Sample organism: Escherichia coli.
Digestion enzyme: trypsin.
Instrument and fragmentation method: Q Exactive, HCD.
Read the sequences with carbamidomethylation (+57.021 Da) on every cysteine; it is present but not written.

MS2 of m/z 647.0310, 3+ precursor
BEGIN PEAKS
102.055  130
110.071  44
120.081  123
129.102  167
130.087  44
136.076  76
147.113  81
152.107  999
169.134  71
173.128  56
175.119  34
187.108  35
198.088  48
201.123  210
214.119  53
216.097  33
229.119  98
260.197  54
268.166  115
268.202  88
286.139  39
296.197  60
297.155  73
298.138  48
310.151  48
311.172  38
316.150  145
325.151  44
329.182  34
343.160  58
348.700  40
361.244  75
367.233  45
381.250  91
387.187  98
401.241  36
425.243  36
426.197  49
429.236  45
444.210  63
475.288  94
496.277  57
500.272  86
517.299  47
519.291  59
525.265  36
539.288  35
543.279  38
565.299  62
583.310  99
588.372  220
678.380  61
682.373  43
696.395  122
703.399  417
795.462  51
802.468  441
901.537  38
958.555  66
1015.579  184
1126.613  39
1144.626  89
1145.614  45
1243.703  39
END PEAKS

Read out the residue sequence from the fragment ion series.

The precursor ion at m/z 647.0310 carries charge 3+, so its neutral mass is 1938.071 Da.

y series read C-terminus first; origin at water plus a proton (19.018):
y1 147.113: +128.095 = K
y2 260.197: +113.084 = L/I
y3 361.244: +101.047 = T
y4 475.288: +114.044 = N
y5 588.372: +113.084 = L/I
y6 703.399: +115.027 = D
y7 802.468: +99.069 = V
y8 901.537: +99.069 = V
y9 958.555: +57.018 = G
y10 1015.579: +57.024 = G
y11 1144.626: +129.047 = E
Difference between MH+ and the last y ion: 794.45 = a gap that this step does not resolve

For the b series, read from the N-terminus and start from a proton (1.007):
b2 201.123: +200.116 = tentatively L/I + S, or T + V, order unknown
b3 316.150: +115.027 = D
b4 429.236: +113.086 = L/I
b5 500.272: +71.036 = A
b(n) 696.395: +196.123 = tentatively P + V, order unknown
b(n) 795.462: +99.067 = V

What the steps support is [gap 200.116]DLA[gap 196.123]VEGGVVDLNTLK; they leave the rest open. Any L could be I.

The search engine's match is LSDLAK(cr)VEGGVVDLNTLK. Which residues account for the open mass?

- LS: calculated 200.116, observed 200.116
- K(cr): calculated 196.121, observed 196.123
Total: 1938.067 Da calculated, 1938.071 Da from the precursor.

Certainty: 99%
Fragment annotation: {"102.055": "imm E", "129.102": "y1-H2O", "130.087": "y1-NH3", "147.113": "y1", "173.128": "a2", "198.088": "internal NT-H2O", "201.123": "b2", "214.119": "internal GGV", "216.097": "internal NT", "229.119": "internal DL", "260.197": "y2", "268.166": "internal AK(cr)", "268.202": "internal K(cr)V-CO", "286.139": "internal VEG", "296.197": "internal K(cr)V", "298.138": "b3-H2O", "311.172": "internal LNT-H2O", "316.150": "b3", "329.182": "internal LNT", "343.160": "internal DLN", "348.700": "b6(2+)", "361.244": "y3", "367.233": "internal AK(cr)V", "381.250": "internal LAK(cr)", "387.187": "internal SDLA", "401.241": "a4", "425.243": "internal K(cr)VE", "429.236": "b4", "444.210": "internal DLNT", "475.288": "y4", "496.277": "internal DLAK(cr)", "500.272": "b5", "588.372": "y5", "678.380": "b6-H2O", "696.395": "b6", "703.399": "y6", "795.462": "b7", "802.468": "y7", "901.537": "y8", "958.555": "y9", "1015.579": "y10", "1126.613": "y11-H2O", "1144.626": "y11"}